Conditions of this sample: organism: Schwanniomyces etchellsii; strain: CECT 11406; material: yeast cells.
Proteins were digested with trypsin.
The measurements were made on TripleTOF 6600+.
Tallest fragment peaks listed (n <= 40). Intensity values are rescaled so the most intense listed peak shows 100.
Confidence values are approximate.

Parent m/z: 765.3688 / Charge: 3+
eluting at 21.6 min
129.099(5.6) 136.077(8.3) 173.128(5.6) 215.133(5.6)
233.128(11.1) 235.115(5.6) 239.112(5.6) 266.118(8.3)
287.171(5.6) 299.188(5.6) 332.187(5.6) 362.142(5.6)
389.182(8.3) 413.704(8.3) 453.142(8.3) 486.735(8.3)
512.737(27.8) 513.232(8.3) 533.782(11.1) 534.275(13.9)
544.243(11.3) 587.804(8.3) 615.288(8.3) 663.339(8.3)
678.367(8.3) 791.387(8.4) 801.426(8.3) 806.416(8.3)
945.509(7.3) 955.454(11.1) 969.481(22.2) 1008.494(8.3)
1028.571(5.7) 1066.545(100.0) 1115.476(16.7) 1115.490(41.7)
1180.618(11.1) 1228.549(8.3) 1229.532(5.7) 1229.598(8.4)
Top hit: HFQHLYEC[Carbamidomethyl]IPYQLTTSEK
Conf.: 90%
Molecular formula: C104H152N26O31S | Calculated mass: 2293.0838 Da | Bonds covered: 8 of 17 | Observed mass: 2293.085 Da | Order not shown by the fragments: H1-L5, L13-K18
Peaks accounted for: 1066.545 y9, 969.481 y8, 1115.476 b8, 533.782 y9^2, 955.454 b7, 136.077 immonium Y, 389.182 int(PYQ), 413.704 b6^2, 453.142 int(YEC[Carbamidomethyl]), 663.339 b5, 678.367 y6, 806.416 y7, 1228.549 b9